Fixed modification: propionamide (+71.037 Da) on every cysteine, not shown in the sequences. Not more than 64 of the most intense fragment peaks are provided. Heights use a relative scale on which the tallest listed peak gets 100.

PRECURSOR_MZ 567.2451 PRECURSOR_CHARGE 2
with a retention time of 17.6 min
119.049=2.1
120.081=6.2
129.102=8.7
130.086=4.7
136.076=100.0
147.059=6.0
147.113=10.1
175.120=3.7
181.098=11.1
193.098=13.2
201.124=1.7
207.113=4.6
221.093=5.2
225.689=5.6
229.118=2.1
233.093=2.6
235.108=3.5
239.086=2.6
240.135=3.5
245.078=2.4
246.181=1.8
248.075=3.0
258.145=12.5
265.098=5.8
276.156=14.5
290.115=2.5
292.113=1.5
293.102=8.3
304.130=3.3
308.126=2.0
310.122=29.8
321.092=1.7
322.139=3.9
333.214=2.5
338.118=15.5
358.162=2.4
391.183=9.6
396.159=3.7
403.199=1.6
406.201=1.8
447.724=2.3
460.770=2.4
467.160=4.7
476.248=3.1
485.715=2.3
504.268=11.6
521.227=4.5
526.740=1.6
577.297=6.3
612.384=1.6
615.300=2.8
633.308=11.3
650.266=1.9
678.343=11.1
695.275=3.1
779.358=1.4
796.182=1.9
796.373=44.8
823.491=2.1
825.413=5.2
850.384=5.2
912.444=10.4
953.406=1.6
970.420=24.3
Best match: YCYELDEK (confidence 0.99)
Elemental formula: C50H72N10O18S | Precursor mass error: +0.9 ppm | Explained intensity: 65% | Bonds covered: 7 of 7 | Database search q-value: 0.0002 | Neutral mass: 1132.476 Da
Identified fragments:
119.049=2.1 "none"
120.081=6.2 "none"
129.102=8.7 "y1-H2O"
130.086=4.7 "y1-NH3"
136.076=100.0 "immonium Y"
147.059=6.0 "none"
147.113=10.1 "y1"
175.120=3.7 "none"
181.098=11.1 "none"
193.098=13.2 "none"
201.124=1.7 "int. LD-CO"
207.113=4.6 "none"
221.093=5.2 "none"
225.689=5.6 "none"
229.118=2.1 "int. LD"
233.093=2.6 "none"
235.108=3.5 "none"
239.086=2.6 "none"
240.135=3.5 "none"
245.078=2.4 "int. DE"
246.181=1.8 "none"
248.075=3.0 "none"
258.145=12.5 "y2-H2O"
265.098=5.8 "none"
276.156=14.5 "y2"
290.115=2.5 "none"
292.113=1.5 "none"
293.102=8.3 "none"
304.130=3.3 "none"
308.126=2.0 "none"
310.122=29.8 "a2"
321.092=1.7 "none"
322.139=3.9 "none"
333.214=2.5 "none"
338.118=15.5 "b2"
358.162=2.4 "int. ELD"
391.183=9.6 "y3"
396.159=3.7 "none"
403.199=1.6 "none"
406.201=1.8 "int. YEL"
447.724=2.3 "none"
460.770=2.4 "none"
467.160=4.7 "int. CYE"
476.248=3.1 "none"
485.715=2.3 "y7++"
504.268=11.6 "y4"
521.227=4.5 "int. YELD"
526.740=1.6 "none"
577.297=6.3 "none"
612.384=1.6 "none"
615.300=2.8 "y5-H2O"
633.308=11.3 "y5"
650.266=1.9 "none"
678.343=11.1 "none"
695.275=3.1 "none"
779.358=1.4 "none"
796.182=1.9 "none"
796.373=44.8 "y6"
823.491=2.1 "none"
825.413=5.2 "none"
850.384=5.2 "none"
912.444=10.4 "none"
953.406=1.6 "none"
970.420=24.3 "y7"
Apparently also in the isolation window: GYSFTTTAER [z=2] - 175.120 [y1], 221.093 [b2], 308.126 [b3], 476.248 [y4], 577.297 [y5], 678.343 [y6], 825.413 [y7], 912.444 [y8]

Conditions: Cleavage enzyme: trypsin. The mass spectrometer used was Orbitrap Exploris 240, with HCD as the fragmentation method.